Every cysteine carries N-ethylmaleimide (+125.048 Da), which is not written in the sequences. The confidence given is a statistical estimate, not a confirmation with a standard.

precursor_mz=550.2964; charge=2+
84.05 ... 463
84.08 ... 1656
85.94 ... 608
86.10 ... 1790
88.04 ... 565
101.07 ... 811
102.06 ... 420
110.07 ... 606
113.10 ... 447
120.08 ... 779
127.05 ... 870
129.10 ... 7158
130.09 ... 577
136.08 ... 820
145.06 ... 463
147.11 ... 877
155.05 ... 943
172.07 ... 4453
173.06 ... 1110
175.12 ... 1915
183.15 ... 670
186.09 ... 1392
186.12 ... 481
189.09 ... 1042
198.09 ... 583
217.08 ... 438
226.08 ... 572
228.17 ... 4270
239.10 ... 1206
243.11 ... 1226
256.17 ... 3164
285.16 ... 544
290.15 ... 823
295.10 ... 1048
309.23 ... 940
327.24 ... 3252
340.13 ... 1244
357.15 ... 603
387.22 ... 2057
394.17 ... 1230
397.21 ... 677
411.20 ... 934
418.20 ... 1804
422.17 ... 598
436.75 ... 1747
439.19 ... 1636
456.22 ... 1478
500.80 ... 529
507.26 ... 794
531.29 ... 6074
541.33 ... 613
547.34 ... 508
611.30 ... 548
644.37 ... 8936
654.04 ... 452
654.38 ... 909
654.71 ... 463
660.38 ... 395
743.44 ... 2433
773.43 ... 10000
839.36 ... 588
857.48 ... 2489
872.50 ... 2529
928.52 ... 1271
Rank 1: GNANVILQDR [0.99]
Modifications: none
Molecular formula: C45H78N16O16
Precursor mass error: +0.1 ppm
Share of listed intensity explained: 41%
Backbone bonds with an ion: 8 of 9
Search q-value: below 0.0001
Organism: Drosophila melanogaster
Neutral mass: 1098.578 Da
Stretches of unproven order: G1-N2
Peak annotations: {"y5": 644.37, "y4": 531.29, "b2": 172.07, "y7": 857.48, "y6": 743.44, "y1": 175.12, "y3": 418.20, "imm(L/I)": 86.10, "b5-NH3": 439.19, "b5": 456.22, "y8": 928.52, "b4-NH3": 340.13, "b3": 243.11, "b2-NH3": 155.05, "y2": 290.15, "imm(Q)": 101.07, "b4": 357.15, "b3-NH3": 226.08, "imm(D)": 88.04, "int ANV": 285.16, "imm(Q-NH3)": 84.05}

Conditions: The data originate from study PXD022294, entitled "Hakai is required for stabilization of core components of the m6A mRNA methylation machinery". The sample is from Drosophila melanogaster. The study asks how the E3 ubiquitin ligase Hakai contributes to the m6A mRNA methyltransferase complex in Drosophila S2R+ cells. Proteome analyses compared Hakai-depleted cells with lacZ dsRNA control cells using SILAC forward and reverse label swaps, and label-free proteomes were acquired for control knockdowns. Experimental condition: strain: S2R+; material: cells; genotype: control knockdown (lacZ dsRNA). enzyme=trypsin. Fragmentation by HCD; spectra measured on Q Exactive Plus.